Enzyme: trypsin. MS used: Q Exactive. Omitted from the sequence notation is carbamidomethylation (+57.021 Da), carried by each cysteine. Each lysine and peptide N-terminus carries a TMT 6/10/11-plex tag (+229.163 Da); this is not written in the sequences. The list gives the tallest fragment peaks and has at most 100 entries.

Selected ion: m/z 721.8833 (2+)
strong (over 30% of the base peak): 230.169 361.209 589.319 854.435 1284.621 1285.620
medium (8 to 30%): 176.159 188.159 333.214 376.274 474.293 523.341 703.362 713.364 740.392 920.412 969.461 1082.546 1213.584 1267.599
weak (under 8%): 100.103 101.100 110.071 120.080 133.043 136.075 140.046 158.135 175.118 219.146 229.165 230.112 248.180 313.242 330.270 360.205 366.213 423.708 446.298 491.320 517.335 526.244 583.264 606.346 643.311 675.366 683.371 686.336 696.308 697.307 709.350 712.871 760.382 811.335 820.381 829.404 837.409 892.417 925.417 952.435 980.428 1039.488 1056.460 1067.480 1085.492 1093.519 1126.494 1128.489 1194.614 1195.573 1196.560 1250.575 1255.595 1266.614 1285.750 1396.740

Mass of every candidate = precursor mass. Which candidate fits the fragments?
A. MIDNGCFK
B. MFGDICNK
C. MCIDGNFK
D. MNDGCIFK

A - MIDNGCFK.

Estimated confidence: secure
Assigned peaks:
120.080  F immonium
133.043  C(cam) immonium
230.169  cleaved tag
333.214  a1
361.209  b1
376.274  y1
446.298  a2
474.293  b2
523.341  y2
589.319  b3
675.366  a4
683.371  y3
686.336  b4-NH3
703.362  b4
712.871  precursor-H2O++
713.364  precursor-NH3++
740.392  y4
760.382  b5
837.409  y5-NH3
854.435  y5
892.417  a6
920.412  b6
952.435  y6-NH3
969.461  y6
1039.488  a7
1067.480  b7
1082.546  y7